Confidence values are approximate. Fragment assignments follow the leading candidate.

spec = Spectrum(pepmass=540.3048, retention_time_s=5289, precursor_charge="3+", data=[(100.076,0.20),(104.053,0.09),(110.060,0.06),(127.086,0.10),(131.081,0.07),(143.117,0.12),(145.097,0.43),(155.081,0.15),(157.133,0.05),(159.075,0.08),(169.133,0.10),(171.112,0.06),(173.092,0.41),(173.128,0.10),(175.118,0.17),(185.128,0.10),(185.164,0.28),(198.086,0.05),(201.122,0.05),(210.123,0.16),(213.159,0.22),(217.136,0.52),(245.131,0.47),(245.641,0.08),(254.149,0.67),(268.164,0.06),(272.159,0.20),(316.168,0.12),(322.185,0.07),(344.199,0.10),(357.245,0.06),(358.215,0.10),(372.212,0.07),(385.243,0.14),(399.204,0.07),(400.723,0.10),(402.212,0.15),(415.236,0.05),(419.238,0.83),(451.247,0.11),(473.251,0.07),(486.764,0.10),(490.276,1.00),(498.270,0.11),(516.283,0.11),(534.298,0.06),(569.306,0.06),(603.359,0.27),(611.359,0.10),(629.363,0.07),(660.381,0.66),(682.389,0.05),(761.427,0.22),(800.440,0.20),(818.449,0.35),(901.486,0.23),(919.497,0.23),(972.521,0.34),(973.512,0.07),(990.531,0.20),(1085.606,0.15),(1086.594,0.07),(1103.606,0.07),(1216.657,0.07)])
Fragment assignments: y4 490.276; y3 419.238; b3-H2O 254.149; y6 660.381; internal IM-CO 217.136; internal IM 245.131; a2 145.097; b2 173.092; y8 818.449; y10-H2O 972.521; internal VI-CO 185.164; y5 603.359; y9-H2O 901.486; y9 919.497; y7 761.427; internal VI 213.159; b3 272.159; y10 990.531; y8-H2O 800.440; y1 175.118; y3++ 210.123; y3-NH3 402.212; y11-H2O 1085.606; b2-H2O 155.081; b4 385.243; internal MLA 316.168; internal GI-CO 143.117; b5 516.283; y9-H2O++ 451.247; b5-H2O 498.270; y8-H2O++ 400.723; internal IML 358.215; b6-H2O 611.359; internal LA 185.128; internal VIM 344.199; internal TV-CO 173.128; y10-H2O++ 486.764; Imm-M 104.053; internal TG 159.075; y4++ 245.641; y4-NH3 473.251; y11 1103.606; y7-H2O++ 372.212; internal TG-CO 131.081; y11-NH3 1086.594; b6 629.363; y10-NH3 973.512; y2 322.185; internal GI 171.112; precursor-H2O+++ 534.298; a4 357.245; internal TV 201.122; b7-H2O 682.389; internal LA-CO 157.133
Proposed sequence: ATVIMLATGTGIAPFR (prob. 99%)
Elemental formula: C73H123N19O20S | Intensity explained: 93% | Bonds covered: 14 of 15 | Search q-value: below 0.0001 | Organism: Marchantia polymorpha | Stretches of unproven order: A1-T2

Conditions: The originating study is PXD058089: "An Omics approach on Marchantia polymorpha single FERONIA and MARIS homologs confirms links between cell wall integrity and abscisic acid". The sample under study is from Marchantia polymorpha. The sample: run type: fraction series; material: thallus with rhizoids; pooled conditions: Tak-1, Tak-2, Mpfer-1, Mpmri-1; extract: strong cation exchange fractionation; fraction: SCX fraction 8. The proteins underwent trypsin digestion. Precursors were fragmented using HCD; instrument: Q Exactive Plus.